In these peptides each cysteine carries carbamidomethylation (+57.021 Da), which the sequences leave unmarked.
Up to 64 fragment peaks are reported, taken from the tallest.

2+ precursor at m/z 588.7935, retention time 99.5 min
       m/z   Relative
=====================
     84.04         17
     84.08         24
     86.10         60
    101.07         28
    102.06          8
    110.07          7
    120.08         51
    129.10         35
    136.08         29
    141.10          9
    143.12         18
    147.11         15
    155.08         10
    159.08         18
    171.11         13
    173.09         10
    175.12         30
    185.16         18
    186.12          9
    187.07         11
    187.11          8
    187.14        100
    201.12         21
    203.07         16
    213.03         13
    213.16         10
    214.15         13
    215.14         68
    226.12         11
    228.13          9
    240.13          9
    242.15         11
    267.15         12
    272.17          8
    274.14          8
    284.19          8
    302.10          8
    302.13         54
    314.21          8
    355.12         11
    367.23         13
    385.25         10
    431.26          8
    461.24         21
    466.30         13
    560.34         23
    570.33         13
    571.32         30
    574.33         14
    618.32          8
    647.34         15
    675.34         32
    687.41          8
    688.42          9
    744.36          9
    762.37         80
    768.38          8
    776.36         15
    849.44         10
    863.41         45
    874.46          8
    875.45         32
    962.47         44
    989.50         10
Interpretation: SDVISGSELNR (secure, 99%)
Elemental formula: C47H81N15O20 | Calculated mass: 1175.5782 Da | Cleavages seen: 6 of 10 | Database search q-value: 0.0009 | Residues whose order the peaks leave open: S1-D2, S7-N10
Fragment annotation: Imm-E-18 at 84.04 | Imm-L/I at 86.10 | Imm-E at 102.06 | y(1) at 175.12 | b(2) at 203.07 | a(3) at 274.14 | b(3) at 302.13 | y(5) at 618.32 | y(6) at 675.34 | y(7)-18 at 744.36 | y(7) at 762.37 | y(8) at 875.45

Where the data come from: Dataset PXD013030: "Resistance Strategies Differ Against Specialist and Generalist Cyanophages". Sample details: organism: Synechococcus; treatment: cyanophage infection. The proteins were cleaved with trypsin. Measured on Q Exactive (HCD).